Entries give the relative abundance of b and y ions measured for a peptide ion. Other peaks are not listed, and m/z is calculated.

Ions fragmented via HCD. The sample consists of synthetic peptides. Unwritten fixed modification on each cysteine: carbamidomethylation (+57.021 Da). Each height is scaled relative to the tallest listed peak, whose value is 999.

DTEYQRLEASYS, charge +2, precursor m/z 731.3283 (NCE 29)
106.05	85	y1
217.08	276	b2
269.11	999	y2
346.12	207	b3
356.15	119	y3
397.18	33	b6^2+
427.18	63	y4
453.72	31	b7^2+
509.19	41	b4
518.24	158	b8^2+
553.76	93	b9^2+
597.28	58	b10^2+
637.25	21	b5
793.35	155	b6
825.41	169	y7
906.43	216	b7
953.47	195	y8
1035.47	611	b8
1106.51	549	b9
1116.53	242	y9
1193.54	837	b10
1245.57	100	y10
1356.61	32	b11

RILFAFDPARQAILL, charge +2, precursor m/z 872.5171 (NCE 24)
245.19	9	y2
594.34	22	b10^2+
658.37	7	b11^2+
693.89	10	b12^2+
750.43	44	b13^2+
806.97	73	b14^2+
863.48	999	b7
881.56	974	y8
1474.84	5	y13
1587.93	7	y14

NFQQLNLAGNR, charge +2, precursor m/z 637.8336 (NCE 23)
175.12	84	y1
262.12	444	b2
289.16	89	y2
346.18	669	y3
379.22	14	y7^2+
390.18	525	b3
417.22	703	y4
443.25	17	y8^2+
507.28	635	y9^2+
518.24	333	b4
530.30	343	y5
580.81	286	y10^2+
631.32	318	b5
644.35	999	y6
745.36	72	b6
757.43	782	y7
858.45	154	b7
885.49	913	y8
929.48	90	b8
986.51	20	b9
1013.55	632	y9
1100.55	13	b10

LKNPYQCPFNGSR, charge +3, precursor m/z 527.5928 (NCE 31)
175.12	80	y1
242.19	165	b2
262.15	8	y2
308.68	8	b5^2+
319.17	104	y3
339.17	249	y6^2+
356.23	88	b3
372.71	49	b6^2+
419.19	81	y7^2+
433.22	315	y4
452.72	34	b7^2+
483.22	17	y8^2+
501.25	8	b8^2+
564.75	8	y9^2+
580.28	180	y5
613.27	64	y10^2+
616.35	57	b5
660.31	93	b11^2+
670.30	163	y11^2+
677.34	999	y6
734.34	71	y12^2+
744.40	72	b6
837.37	217	y7
904.43	50	b7
965.43	67	y8
1128.49	13	y9
1225.54	11	y10

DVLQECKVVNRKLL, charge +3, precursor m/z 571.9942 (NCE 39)
132.10	436	y1
215.10	851	b2
245.19	123	y2
328.19	82	b3
373.28	100	y3
485.33	94	y8^2+
529.38	158	y4
565.35	245	y9^2+
629.87	125	y10^2+
643.42	556	y5
693.90	324	y11^2+
742.49	959	y6
750.44	389	y12^2+
841.56	999	y7
969.66	313	y8
1129.69	324	y9
1258.73	225	y10

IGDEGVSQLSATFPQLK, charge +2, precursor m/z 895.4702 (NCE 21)
415.18	184	b4
485.31	743	y4
571.27	306	b6
632.38	255	y5
733.42	150	y6
786.36	190	b8
804.46	226	y7
891.49	560	y8
899.45	318	b9
1004.58	323	y9
1132.64	266	y10
1219.67	999	y11
1305.63	269	b13
1375.76	204	y13

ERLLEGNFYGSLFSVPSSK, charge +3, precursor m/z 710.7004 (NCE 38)
147.11	42	y1
234.14	143	y2
286.15	31	b2
321.18	101	y3
399.24	8	b3
406.72	7	b7^2+
418.23	999	y4
480.25	39	b8^2+
512.32	53	b4
517.30	76	y5
604.33	158	y6
641.36	110	b5
698.38	48	b6
751.40	213	y7
812.43	421	b7
864.48	24	y8
951.51	16	y9
959.49	267	b8
1008.54	76	y10
1122.56	28	b9
1171.60	10	y11
1179.58	31	b10
1266.61	43	b11
1379.70	7	b12

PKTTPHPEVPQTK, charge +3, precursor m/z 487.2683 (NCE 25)
147.11	52	y1
226.15	229	b2
248.16	47	y2
327.20	23	b3
331.68	283	b6^2+
380.21	7	b7^2+
399.72	850	y7^2+
428.25	20	b4
444.73	37	b8^2+
468.25	50	y8^2+
473.27	158	y4
494.27	70	b9^2+
516.78	266	y9^2+
542.79	9	b10^2+
567.30	54	y10^2+
572.34	68	y5
606.82	82	b11^2+
617.82	999	y11^2+
657.35	47	b12^2+
662.36	247	b6
681.87	469	y12^2+
701.38	44	y6
798.44	375	y7
935.49	7	y8
987.53	29	b9
1032.55	25	y9

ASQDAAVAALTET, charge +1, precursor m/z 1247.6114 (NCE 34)
159.08	119	b2
249.11	30	y2
287.14	163	b3
350.16	73	y3
402.16	697	b4
463.24	17	y4
473.20	843	b5
544.24	999	b6
643.30	495	b7
714.34	482	b8
785.38	216	b9
898.46	18	b10

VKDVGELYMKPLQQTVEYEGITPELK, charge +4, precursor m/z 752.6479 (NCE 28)
147.11	159	y1
228.17	61	b2
243.65	38	y4^2+
260.20	195	y2
294.17	52	y5^2+
343.20	86	b3
442.27	50	b4
452.74	34	b8^2+
486.29	807	y4
499.29	36	b5
518.26	39	b9^2+
577.64	73	b15^3+
582.31	38	b10^2+
587.34	551	y5
628.33	153	b6
700.42	109	y6
741.41	245	b7
751.41	223	b13^2+
756.39	40	y19^3+
757.45	999	y7
815.44	146	b14^2+
841.43	52	b22^3+
865.96	190	b15^2+
874.46	90	y15^2+
886.49	384	y8
904.48	116	b8
927.47	56	y24^3+
980.02	355	b17^2+
1035.52	175	b9
1049.55	278	y9
1052.55	72	y18^2+
1061.55	87	b18^2+
1154.58	95	b20^2+
1163.61	70	b10
1178.59	245	y10
1260.67	47	b11
1277.66	69	y11

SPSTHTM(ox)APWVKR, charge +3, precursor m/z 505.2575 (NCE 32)
175.12	478	y1
185.09	593	b2
272.12	38	b3
303.21	208	y2
306.14	31	b6^2+
343.21	637	y5^2+
378.73	115	y6^2+
379.66	124	b7^2+
402.28	377	y3
502.77	140	y8^2+
571.30	309	y9^2+
588.36	350	y4
621.82	234	y10^2+
665.34	849	y11^2+
685.41	999	y5
713.87	186	y12^2+
756.45	322	y6
829.35	128	b8
903.49	122	y7
1004.53	221	y8

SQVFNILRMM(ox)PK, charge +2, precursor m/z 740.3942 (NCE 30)
147.11	121	y1
216.10	999	b2
244.17	740	y2
315.17	389	b3
391.20	52	y3
462.23	30	b4
479.78	110	b8^2+
522.24	52	y4
583.31	139	y9^2+
632.85	155	y10^2+
678.34	124	y5
689.36	40	b6
696.88	30	y11^2+
791.43	175	y6
904.51	102	y7
958.55	118	b8
1018.55	286	y8
1089.59	136	b9
1165.62	388	y9
1236.62	356	b10
1264.69	190	y10

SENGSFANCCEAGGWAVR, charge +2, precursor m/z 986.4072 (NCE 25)
175.12	251	y1
217.08	72	b2
274.19	170	y2
331.12	51	b3
345.22	315	y3
388.15	83	b4
531.30	125	y4
588.33	142	y5
645.35	548	y6
693.28	62	b7
716.38	339	y7
749.32	79	y13^2+
821.35	158	y15^2+
878.37	301	y16^2+
1005.46	451	y9
1165.49	615	y10
1279.53	999	y11
1350.57	922	y12
1497.64	427	y13